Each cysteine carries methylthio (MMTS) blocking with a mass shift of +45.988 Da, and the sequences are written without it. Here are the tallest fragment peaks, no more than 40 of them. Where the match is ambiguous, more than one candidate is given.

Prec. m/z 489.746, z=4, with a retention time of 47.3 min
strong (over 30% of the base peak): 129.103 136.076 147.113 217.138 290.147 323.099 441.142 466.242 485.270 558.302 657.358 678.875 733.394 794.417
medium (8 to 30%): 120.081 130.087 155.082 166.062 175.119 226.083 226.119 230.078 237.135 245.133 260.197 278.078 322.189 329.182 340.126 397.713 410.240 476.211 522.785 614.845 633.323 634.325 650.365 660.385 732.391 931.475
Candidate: D(-18.01)QNYPGAIAIHHPNVAEK 90%
Share of listed intensity explained: 61%
Bonds covered: 12 of 17
Stretches of unproven order: D1-Q2, P13-E17
Labelled peaks:
y1 147.11
y6 657.36
y6++ 329.18
y7 794.42
y7++ 397.71
y8 931.48
y8++ 466.24
y9++ 522.79
y10++ 558.30
y11++ 614.85
y12++ 650.37
y13++ 678.88
y14+++ 485.27
b2 226.08
b3 340.13
y1-H2O 129.10
y1-NH3 130.09
b3-NH3 323.10
internal PG 155.08
internal PGA 226.12
internal AIH 322.19
internal PGAIA 410.24
Imm-Y 136.08

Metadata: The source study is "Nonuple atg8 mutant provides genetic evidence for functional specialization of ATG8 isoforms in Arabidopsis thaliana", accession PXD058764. The sample comes from Arabidopsis thaliana. Sample conditions: strain: Col-0; material: seedlings, 7-day-old; extract: streptavidin pull-down of biotinylated proteins, on-bead trypsin digest. The peptides come from proteins digested with trypsin. Which instrument and fragmentation? Orbitrap Exploris 480 and HCD.